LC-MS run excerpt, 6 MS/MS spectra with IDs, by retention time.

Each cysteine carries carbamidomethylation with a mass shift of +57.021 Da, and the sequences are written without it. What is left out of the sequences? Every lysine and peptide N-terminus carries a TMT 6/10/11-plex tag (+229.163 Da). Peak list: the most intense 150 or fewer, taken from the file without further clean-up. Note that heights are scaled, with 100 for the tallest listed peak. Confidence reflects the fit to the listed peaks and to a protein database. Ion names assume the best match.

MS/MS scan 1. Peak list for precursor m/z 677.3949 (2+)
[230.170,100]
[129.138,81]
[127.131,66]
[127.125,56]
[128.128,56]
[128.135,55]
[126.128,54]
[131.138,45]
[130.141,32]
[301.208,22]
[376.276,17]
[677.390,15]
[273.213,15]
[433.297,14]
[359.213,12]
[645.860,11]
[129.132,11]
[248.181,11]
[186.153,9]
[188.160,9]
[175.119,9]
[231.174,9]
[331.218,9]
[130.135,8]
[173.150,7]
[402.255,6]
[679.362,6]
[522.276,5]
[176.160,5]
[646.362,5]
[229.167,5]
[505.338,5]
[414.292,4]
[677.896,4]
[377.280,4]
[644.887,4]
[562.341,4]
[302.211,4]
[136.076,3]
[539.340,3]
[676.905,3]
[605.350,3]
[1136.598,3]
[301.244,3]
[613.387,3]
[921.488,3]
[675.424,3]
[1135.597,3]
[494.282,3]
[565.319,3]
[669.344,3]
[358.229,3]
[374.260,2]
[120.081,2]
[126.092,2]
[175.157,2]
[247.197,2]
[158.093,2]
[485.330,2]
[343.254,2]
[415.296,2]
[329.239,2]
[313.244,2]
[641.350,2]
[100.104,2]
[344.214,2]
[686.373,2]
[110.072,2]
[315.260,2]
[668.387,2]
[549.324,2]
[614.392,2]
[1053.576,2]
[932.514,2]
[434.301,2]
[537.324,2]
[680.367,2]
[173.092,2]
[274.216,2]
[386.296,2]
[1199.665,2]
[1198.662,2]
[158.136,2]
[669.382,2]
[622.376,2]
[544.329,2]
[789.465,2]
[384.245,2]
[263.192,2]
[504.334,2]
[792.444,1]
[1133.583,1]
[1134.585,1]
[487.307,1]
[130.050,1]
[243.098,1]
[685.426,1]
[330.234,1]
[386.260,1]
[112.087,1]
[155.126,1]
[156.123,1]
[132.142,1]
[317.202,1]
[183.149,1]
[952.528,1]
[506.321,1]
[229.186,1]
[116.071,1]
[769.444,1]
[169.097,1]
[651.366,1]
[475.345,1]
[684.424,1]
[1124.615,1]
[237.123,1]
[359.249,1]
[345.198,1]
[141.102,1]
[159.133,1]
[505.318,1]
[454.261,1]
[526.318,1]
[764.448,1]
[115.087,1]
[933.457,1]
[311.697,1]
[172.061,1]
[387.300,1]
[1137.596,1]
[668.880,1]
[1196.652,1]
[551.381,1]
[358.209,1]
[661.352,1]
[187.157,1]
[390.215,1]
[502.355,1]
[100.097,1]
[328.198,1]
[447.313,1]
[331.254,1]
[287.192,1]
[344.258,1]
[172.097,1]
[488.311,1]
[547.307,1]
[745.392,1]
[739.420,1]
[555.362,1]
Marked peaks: y_1 +K at 376.276; y_2 +G at 433.297; y_3 +E at 562.341; y_4 +L at 675.424; y_5 +N at 789.465; y_6 +Y at 952.528; y_7 +T at 1053.576; b_1 +A at 301.208; b_2 +T at 402.255; b_3 +Y at 565.319; b_4 +N at 679.362; b_5 +L at 792.444; b_6 +E at 921.488; y_1-NH3 at 359.249; y_3-H2O at 544.329; b_2-H2O at 384.245; b_3-H2O at 547.307; b_4-H2O at 661.352; a_1 at 273.213; a_2 at 374.260; a_3 at 537.324; a_4 at 651.366; a_5 at 764.448; parent-H2O^2+ at 668.387; parent-NH3^2+ at 668.880; parent^2+ at 677.390; imm Y at 136.076; whole tag at 230.170; tag reporter at 126.128; tag reporter at 127.125; tag reporter at 127.131; tag reporter at 128.128; tag reporter at 128.135; tag reporter at 129.132; tag reporter at 129.138; tag reporter at 130.135; tag reporter at 130.141; tag reporter at 131.138; tag reporter isotope at 132.142; whole tag isotope at 231.174; a_1 isotope at 274.216; b_1 isotope at 302.211; y_1 isotope at 377.280; y_2 isotope at 434.301; parent-NH3^2+ isotope at 669.382; parent^2+ isotope at 677.896; b_4 isotope at 680.367
Peptide: ATYNLEGK 0.99
Mods: only the fixed ones | Neutral mass: 1352.775 Da

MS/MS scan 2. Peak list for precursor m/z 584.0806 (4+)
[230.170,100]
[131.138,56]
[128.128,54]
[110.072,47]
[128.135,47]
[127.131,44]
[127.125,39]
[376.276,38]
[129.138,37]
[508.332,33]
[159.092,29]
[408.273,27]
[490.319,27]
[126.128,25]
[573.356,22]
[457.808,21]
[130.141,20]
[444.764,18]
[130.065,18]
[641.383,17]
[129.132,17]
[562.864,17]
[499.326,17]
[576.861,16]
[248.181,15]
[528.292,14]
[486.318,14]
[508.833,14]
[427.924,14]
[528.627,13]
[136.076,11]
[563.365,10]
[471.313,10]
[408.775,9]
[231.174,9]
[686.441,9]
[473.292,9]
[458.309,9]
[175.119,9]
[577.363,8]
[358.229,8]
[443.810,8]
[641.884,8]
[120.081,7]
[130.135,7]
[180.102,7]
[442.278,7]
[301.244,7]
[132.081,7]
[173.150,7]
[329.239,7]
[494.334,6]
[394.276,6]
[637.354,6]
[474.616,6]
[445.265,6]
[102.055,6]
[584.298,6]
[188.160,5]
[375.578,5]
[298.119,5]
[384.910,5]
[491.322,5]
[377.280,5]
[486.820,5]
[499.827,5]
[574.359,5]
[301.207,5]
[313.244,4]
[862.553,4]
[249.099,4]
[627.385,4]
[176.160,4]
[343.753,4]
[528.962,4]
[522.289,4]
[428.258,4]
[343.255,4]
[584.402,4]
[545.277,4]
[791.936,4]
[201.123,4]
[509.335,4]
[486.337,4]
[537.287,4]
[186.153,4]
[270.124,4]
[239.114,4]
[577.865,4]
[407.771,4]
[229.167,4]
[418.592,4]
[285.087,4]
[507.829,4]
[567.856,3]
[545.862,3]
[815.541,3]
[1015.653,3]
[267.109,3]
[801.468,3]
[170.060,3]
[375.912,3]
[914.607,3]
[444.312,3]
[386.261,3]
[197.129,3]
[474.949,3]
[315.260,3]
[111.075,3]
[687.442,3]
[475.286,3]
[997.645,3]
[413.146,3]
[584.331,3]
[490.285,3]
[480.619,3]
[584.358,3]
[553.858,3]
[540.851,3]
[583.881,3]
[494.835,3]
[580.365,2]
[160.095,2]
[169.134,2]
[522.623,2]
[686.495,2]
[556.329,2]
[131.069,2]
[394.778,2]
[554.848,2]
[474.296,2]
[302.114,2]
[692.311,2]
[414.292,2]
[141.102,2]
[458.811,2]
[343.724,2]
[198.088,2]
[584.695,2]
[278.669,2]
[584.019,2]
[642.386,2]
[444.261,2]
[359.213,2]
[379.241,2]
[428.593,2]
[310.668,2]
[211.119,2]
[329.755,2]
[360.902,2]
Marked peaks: y_1 +K at 376.276; y_2 +N at 490.319; y_3 +M[Oxidation] at 637.354; b_1 +V at 329.239; b_2 +K at 686.495; b_2^2+ at 343.753; b_3 +E at 815.541; b_3^2+ at 408.273; b_4 +V at 914.607; b_4^2+ at 457.808; b_5 +T at 1015.653; b_5^2+ at 508.332; b_6^2+ +H at 576.861; b_6^3+ at 384.910; b_7^2+ +E at 641.383; b_7^3+ at 427.924; b_9^2+ +WD at 791.936; b_9^3+ at 528.292; y_2-NH3 at 473.292; y_3-CH4SO at 573.356; y_3-NH3^2+ at 310.668; y_4-CH4SO at 686.441; y_5-CH4SO at 801.468; b_5-H2O at 997.645; b_5-H2O^2+ at 499.326; b_6-H2O^2+ at 567.856; a_1 at 301.244; int. VT at 201.123; int. TH-CO at 211.119; int. TH at 239.114; int. HE-H2O at 249.099; int. HE at 267.109; int. WD at 302.114; imm E at 102.055; imm H at 110.072; imm W at 159.092; whole tag at 230.170; tag reporter at 126.128; tag reporter at 127.125; tag reporter at 127.131; tag reporter at 128.128; tag reporter at 128.135; tag reporter at 129.132; tag reporter at 129.138; tag reporter at 130.135; tag reporter at 130.141; tag reporter at 131.138; imm H isotope at 111.075; imm W isotope at 160.095; whole tag isotope at 231.174; y_1 isotope at 377.280; b_3^2+ isotope at 408.775; b_7^3+ isotope at 428.258; b_7^3+ 2nd isotope at 428.593; b_4^2+ isotope at 458.309; b_4^2+ 2nd isotope at 458.811; y_2-NH3 isotope at 474.296; y_2 isotope at 491.322; b_5-H2O^2+ isotope at 499.827; b_5^2+ isotope at 508.833; b_5^2+ 2nd isotope at 509.335; b_9^3+ isotope at 528.627; b_9^3+ 2nd isotope at 528.962; y_3-CH4SO isotope at 574.359; b_6^2+ isotope at 577.363; b_6^2+ 2nd isotope at 577.865; b_7^2+ isotope at 641.884; b_7^2+ 2nd isotope at 642.386; y_4-CH4SO isotope at 687.442
Peptide: VKEVTHEWDLM[Oxidation]NK via the M+1 peak 0.99
Mods: oxidation on M11 | Neutral mass: 2332.293 Da (M+1 peak)

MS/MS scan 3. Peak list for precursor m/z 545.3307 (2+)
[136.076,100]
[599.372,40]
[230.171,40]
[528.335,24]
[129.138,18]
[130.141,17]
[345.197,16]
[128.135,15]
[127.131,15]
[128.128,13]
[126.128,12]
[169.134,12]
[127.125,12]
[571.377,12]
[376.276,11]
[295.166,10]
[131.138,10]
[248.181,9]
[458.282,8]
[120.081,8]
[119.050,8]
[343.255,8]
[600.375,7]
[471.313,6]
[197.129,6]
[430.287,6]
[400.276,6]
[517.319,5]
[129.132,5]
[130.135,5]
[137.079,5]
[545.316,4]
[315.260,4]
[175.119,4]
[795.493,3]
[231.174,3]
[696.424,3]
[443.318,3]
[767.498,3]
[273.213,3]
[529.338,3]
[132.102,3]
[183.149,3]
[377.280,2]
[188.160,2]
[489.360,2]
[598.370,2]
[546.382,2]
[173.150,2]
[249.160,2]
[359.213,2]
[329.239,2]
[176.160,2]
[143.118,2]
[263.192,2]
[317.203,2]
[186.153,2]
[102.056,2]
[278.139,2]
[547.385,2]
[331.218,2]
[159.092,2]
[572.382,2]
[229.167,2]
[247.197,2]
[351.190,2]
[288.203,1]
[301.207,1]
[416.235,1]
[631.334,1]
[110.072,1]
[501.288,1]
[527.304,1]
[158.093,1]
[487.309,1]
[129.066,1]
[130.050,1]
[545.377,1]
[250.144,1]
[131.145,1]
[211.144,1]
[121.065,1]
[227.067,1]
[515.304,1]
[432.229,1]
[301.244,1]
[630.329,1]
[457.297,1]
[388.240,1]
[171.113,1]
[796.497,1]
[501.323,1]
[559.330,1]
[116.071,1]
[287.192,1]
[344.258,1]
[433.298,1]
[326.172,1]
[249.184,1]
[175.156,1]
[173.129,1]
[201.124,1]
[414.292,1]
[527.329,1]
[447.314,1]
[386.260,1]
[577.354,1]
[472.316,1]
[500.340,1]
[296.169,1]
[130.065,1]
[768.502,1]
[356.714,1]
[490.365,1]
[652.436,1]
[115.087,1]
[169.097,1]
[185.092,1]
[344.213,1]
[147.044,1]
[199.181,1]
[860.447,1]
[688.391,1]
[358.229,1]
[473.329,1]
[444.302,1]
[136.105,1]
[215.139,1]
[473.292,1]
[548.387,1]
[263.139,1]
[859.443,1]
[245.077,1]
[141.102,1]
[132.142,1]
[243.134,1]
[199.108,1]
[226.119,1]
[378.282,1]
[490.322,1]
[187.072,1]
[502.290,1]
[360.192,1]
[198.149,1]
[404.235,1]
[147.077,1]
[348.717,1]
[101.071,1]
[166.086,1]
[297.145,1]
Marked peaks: y_1 +L at 132.102; y_2 +Y at 295.166; b_1 +I at 343.255; b_2 +G at 400.276; b_3 +A at 471.313; b_4 +G at 528.335; b_5 +A at 599.372; b_6 +P at 696.424; b_7 +V at 795.493; a_1 at 315.260; a_3 at 443.318; a_4 at 500.340; a_5 at 571.377; a_7 at 767.498; int. GA-CO at 101.071; int. GA at 129.066; int. AP-CO at 141.102; int. AP at 169.097; int. PV-CO at 169.134; int. PV at 197.129; int. GAP at 226.119; int. VY at 263.139; int. PVY at 360.192; imm Y at 136.076; whole tag at 230.171; tag reporter at 126.128; tag reporter at 127.125; tag reporter at 127.131; tag reporter at 128.128; tag reporter at 128.135; tag reporter at 129.132; tag reporter at 129.138; tag reporter at 130.135; tag reporter at 130.141; tag reporter at 131.138; tag reporter at 131.145; tag reporter isotope at 132.142; imm Y isotope at 137.079; whole tag isotope at 231.174; y_2 isotope at 296.169; b_1 isotope at 344.258; b_3 isotope at 472.316; b_4 isotope at 529.338; a_5 isotope at 572.382; b_5 isotope at 600.375; a_7 isotope at 768.502; b_7 isotope at 796.497
Peptide: IGAGAPVYL 0.99
Mods: only the fixed ones | Neutral mass: 1088.647 Da

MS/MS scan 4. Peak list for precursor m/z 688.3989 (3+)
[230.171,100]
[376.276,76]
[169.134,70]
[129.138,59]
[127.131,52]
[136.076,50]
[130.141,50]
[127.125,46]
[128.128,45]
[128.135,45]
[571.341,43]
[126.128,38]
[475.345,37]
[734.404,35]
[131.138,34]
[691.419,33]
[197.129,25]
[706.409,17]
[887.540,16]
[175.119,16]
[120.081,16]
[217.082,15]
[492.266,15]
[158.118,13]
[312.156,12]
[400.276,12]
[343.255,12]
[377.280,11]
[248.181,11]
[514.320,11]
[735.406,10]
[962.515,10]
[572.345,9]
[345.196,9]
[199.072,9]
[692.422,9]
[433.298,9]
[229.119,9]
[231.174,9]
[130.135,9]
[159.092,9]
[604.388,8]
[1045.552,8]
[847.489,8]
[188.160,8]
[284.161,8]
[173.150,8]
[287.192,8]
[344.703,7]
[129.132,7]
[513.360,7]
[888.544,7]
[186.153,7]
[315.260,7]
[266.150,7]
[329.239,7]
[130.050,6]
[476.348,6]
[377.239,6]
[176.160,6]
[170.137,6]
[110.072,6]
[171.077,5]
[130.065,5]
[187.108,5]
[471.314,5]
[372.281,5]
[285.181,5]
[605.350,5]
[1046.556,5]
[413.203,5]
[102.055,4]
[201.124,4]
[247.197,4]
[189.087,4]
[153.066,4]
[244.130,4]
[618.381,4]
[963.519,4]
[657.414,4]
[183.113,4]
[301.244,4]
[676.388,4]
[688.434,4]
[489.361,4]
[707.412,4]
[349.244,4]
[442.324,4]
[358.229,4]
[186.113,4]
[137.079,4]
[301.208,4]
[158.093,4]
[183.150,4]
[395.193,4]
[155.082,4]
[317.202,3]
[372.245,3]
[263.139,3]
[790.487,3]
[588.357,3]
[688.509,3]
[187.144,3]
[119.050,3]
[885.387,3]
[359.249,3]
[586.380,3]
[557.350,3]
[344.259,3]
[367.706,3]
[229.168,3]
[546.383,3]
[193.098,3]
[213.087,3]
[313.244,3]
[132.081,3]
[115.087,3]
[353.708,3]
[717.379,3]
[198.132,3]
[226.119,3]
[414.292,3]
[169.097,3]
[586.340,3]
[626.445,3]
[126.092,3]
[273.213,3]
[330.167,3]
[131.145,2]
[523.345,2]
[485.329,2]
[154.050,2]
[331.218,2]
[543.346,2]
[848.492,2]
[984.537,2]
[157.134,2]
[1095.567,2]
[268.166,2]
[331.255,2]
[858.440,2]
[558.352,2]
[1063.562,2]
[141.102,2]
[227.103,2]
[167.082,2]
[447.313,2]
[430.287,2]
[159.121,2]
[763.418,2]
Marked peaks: y_1 +K at 376.276; y_2 +V at 475.345; y_3 +E at 604.388; y_4 +S at 691.419; y_5 +V at 790.487; y_6 +P at 887.540; b_1 +G at 287.192; b_2 +I at 400.276; b_3 +N at 514.320; b_4 +G at 571.341; b_5 +Y at 734.404; b_6 +L at 847.489; b_7 +D at 962.515; b_8 +T at 1063.562; y_1-NH3 at 359.249; y_3-H2O at 586.380; b_5-NH3 at 717.379; b_8-H2O at 1045.552; a_2 at 372.281; a_4 at 543.346; a_5 at 706.409; int. PVS-H2O at 266.150; int. PVS at 284.161; int. LDT-H2O at 312.156; int. LDT at 330.167; int. PVSE at 413.203; imm E at 102.055; imm Y at 136.076; whole tag at 230.171; tag reporter at 126.128; tag reporter at 127.125; tag reporter at 127.131; tag reporter at 128.128; tag reporter at 128.135; tag reporter at 129.132; tag reporter at 129.138; tag reporter at 130.135; tag reporter at 130.141; tag reporter at 131.138; tag reporter at 131.145; imm Y isotope at 137.079; whole tag isotope at 231.174; y_1 isotope at 377.280; y_2 isotope at 476.348; b_4 isotope at 572.345; y_4 isotope at 692.422; a_5 isotope at 707.412; b_5 isotope at 735.406; b_6 isotope at 848.492; y_6 isotope at 888.544; b_7 isotope at 963.519; b_8-H2O isotope at 1046.556
Peptide: GINGYLDTIPVSEVK 0.99
Mods: only the fixed ones | Neutral mass: 2062.175 Da

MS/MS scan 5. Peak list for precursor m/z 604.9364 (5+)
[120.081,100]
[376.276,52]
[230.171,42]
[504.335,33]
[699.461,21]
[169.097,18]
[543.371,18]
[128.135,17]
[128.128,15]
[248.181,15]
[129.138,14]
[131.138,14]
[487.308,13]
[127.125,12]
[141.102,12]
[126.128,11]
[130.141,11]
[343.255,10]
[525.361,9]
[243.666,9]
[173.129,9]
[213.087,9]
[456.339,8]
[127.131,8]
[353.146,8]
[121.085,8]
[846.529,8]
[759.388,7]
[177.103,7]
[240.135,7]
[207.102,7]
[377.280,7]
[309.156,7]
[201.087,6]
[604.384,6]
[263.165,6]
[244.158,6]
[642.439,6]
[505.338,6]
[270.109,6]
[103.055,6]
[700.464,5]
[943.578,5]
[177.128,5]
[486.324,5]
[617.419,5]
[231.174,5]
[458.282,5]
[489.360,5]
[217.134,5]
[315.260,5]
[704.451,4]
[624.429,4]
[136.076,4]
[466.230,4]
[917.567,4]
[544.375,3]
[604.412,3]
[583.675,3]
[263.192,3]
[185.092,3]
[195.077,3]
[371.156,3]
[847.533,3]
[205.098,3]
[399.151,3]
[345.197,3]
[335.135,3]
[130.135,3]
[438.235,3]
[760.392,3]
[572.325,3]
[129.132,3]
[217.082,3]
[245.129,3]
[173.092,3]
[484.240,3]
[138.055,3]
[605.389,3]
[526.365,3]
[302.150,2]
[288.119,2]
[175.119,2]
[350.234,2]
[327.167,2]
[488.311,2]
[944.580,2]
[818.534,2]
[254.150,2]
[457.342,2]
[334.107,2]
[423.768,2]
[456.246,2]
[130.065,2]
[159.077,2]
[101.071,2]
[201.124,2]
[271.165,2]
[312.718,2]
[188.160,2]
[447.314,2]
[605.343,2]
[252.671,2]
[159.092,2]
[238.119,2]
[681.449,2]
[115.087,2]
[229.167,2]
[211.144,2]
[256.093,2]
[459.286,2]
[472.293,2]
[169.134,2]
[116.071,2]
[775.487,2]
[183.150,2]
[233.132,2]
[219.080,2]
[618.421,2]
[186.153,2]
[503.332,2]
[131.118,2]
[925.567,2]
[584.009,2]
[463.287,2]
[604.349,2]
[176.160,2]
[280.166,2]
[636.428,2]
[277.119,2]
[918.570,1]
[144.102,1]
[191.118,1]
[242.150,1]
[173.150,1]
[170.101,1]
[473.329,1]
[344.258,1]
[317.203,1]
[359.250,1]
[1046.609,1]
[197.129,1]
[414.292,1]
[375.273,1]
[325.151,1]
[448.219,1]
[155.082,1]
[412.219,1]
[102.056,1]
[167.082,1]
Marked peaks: y_1 +K at 376.276; y_2 +Q at 504.335; y_2^2+ at 252.671; y_3 +L at 617.419; y_4 +S at 704.451; y_5 +A at 775.487; y_6^2+ +A at 423.768; y_7 +P at 943.578; y_7^2+ at 472.293; b_1 +L at 343.255; b_2 +L at 456.339; b_3 +S at 543.371; b_4 +V at 642.439; b_5 +G at 699.461; b_6 +F at 846.529; b_7 +A at 917.567; b_8 +E at 1046.609; y_1-NH3 at 359.250; y_2-H2O at 486.324; y_2-NH3 at 487.308; y_2-NH3^2+ at 244.158; y_7-H2O at 925.567; y_7-H2O^2+ at 463.287; b_3-H2O at 525.361; b_4-H2O at 624.429; b_5-H2O at 681.449; a_1 at 315.260; a_6 at 818.534; int. PA-CO at 141.102; int. GT at 159.077; int. PA at 169.097; int. AE-CO at 173.092; int. LS-CO at 173.129; int. GF-CO at 177.103; int. LP-CO at 183.150; int. PD-CO at 185.092; int. AE at 201.087; int. LS at 201.124; int. GF at 205.098; int. LP at 211.144; int. PD at 213.087; int. TD at 217.082; int. AM[Oxidation] at 219.080; int. PAA at 240.135; int. LQ at 242.150; int. PDG at 270.109; int. TDA at 288.119; int. PAAS at 327.167; int. DAM[Oxidation] at 334.107; int. PDGT at 371.156; int. PDGTL at 484.240; imm Q at 101.071; imm E at 102.056; imm F at 120.081; whole tag at 230.171; tag reporter at 126.128; tag reporter at 127.125; tag reporter at 127.131; tag reporter at 128.128; tag reporter at 128.135; tag reporter at 129.132; tag reporter at 129.138; tag reporter at 130.135; tag reporter at 130.141; tag reporter at 131.138; imm F isotope at 121.085; int. PA isotope at 170.101; whole tag isotope at 231.174; b_1 isotope at 344.258; y_1 isotope at 377.280; b_2 isotope at 457.342; y_2-NH3 isotope at 488.311; y_2 isotope at 505.338; b_3-H2O isotope at 526.365; b_3 isotope at 544.375; y_3 isotope at 618.421; b_5 isotope at 700.464; b_6 isotope at 847.533; b_7 isotope at 918.570; y_7 isotope at 944.580
Peptide: LLSVGFAETDAM[Oxidation]LPDGTLPAASLQK via the M+1 peak 0.95
Mods: oxidation on M12 | Neutral mass: 3019.646 Da (M+1 peak)

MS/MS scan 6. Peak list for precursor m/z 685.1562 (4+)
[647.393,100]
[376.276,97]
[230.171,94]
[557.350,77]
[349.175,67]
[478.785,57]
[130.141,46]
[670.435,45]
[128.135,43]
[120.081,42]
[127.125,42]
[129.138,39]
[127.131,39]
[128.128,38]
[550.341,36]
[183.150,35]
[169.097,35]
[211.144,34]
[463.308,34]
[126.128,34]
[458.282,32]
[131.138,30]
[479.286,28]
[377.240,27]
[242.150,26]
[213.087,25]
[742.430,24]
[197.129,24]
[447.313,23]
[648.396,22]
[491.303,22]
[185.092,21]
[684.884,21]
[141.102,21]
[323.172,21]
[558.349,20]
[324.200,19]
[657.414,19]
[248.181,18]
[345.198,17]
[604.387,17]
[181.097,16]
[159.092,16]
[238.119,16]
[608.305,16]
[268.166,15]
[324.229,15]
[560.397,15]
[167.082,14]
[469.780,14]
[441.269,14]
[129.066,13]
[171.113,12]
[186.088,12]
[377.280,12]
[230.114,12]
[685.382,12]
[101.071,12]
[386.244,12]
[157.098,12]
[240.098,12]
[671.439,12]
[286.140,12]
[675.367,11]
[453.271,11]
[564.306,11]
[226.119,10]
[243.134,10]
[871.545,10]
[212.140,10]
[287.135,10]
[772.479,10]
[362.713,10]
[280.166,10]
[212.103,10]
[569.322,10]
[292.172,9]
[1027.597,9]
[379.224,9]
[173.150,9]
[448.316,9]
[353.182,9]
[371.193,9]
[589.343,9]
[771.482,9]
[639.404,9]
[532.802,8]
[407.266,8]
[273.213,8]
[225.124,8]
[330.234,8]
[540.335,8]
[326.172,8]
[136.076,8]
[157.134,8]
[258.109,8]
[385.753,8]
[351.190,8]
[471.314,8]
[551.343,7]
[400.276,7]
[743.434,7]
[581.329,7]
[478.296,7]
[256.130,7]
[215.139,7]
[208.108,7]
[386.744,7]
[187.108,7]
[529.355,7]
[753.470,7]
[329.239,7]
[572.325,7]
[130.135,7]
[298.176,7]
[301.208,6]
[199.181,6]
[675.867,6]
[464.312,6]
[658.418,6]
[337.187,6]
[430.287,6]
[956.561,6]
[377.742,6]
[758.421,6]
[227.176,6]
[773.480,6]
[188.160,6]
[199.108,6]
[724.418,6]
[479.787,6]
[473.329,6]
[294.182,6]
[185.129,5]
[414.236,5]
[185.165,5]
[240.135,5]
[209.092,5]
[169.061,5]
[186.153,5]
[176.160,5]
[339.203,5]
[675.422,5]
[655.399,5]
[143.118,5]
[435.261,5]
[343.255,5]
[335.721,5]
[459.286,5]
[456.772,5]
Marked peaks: y_1 +K at 376.276; y_2 +S at 463.308; y_3 +S at 550.341; y_4 +P at 647.393; y_4^2+ at 324.200; b_1 +D at 345.198; b_2 +L at 458.282; b_3 +V at 557.350; b_4 +L at 670.435; b_5 +T at 771.482; b_7 +QG at 956.561; b_8 +A at 1027.597; y_5-NH3 at 758.421; y_5-H2O^2+ at 379.224; b_5-H2O at 753.470; a_2 at 430.287; a_3 at 529.355; int. GAL at 242.150; int. TQG at 287.135; int. PLL at 324.229; int. LQP at 339.203; int. LEQ-H2O at 353.182; int. LEQ at 371.193; int. PLLE at 453.271; int. PLLEQ at 581.329; imm Q at 101.071; whole tag at 230.171; tag reporter at 126.128; tag reporter at 127.125; tag reporter at 127.131; tag reporter at 128.128; tag reporter at 128.135; tag reporter at 129.138; tag reporter at 130.135; tag reporter at 130.141; tag reporter at 131.138; y_1 isotope at 377.280; b_2 isotope at 459.286; y_2 isotope at 464.312; y_3 isotope at 551.343; b_3 isotope at 558.349; y_4 isotope at 648.396; b_4 isotope at 671.439; b_5 isotope at 772.479; b_5 2nd isotope at 773.480
Peptide: DLVLTQGALQPLLEQLQPSSK via the M+1 peak 0.99
Mods: only the fixed ones | Neutral mass: 2736.596 Da (M+1 peak)

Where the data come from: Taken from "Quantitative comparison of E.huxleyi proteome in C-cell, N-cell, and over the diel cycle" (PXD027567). Biological source: Emiliania huxleyi. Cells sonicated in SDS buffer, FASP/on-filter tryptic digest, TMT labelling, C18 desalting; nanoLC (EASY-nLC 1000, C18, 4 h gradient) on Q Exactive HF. Peptides were produced with trypsin as the protease. Acquired on Q Exactive HF with HCD.